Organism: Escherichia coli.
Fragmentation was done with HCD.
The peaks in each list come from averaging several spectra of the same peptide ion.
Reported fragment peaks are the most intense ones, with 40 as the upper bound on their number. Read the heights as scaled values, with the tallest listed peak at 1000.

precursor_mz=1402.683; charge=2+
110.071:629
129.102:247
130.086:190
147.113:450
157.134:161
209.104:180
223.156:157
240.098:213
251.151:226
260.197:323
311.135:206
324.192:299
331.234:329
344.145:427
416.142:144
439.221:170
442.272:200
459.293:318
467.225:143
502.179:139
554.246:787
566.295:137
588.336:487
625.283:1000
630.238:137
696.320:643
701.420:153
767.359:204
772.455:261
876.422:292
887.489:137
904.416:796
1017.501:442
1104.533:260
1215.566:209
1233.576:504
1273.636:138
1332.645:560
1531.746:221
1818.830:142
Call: Q[-17.0265]VIDDAAAHLSEVAQGDDVDAIEQAIK - near certain
Modifications: cyclisation to pyroglutamate on Q1
Chemical formula: C119H190N32O46
Matched intensity: 91%
Backbone bonds with an ion: 21 of 26
From protein: Chaperone protein HscA (hscA, P0A6Z1)
Species: Escherichia coli
Order not fixed by the main ion series: Q1-I3, A14-Q15, G16-D18
Fragment ions:
110.071:629 (immonium H)
129.102:247 (y1-H2O)
130.086:190 (y1-NH3)
147.113:450 (y1)
157.134:161 (?)
209.104:180 (AH internal)
223.156:157 (HL-CO internal)
240.098:213 (?)
251.151:226 (HL internal)
260.197:323 (y2)
311.135:206 (?)
324.192:299 (b3)
331.234:329 (y3)
344.145:427 (IDD internal)
416.142:144 (QGDD internal)
439.221:170 (b4)
442.272:200 (?)
459.293:318 (y4)
467.225:143 (HLSE internal)
502.179:139 (?)
554.246:787 (b5)
566.295:137 (?)
588.336:487 (y5)
625.283:1000 (b6)
630.238:137 (?)
696.320:643 (b7)
701.420:153 (y6)
767.359:204 (b8)
772.455:261 (y7)
876.422:292 (a9)
887.489:137 (y8)
904.416:796 (b9)
1017.501:442 (b10)
1104.533:260 (b11)
1215.566:209 (b12-H2O)
1233.576:504 (b12)
1273.636:138 (y12)
1332.645:560 (b13)
1531.746:221 (b15)
1818.830:142 (b18)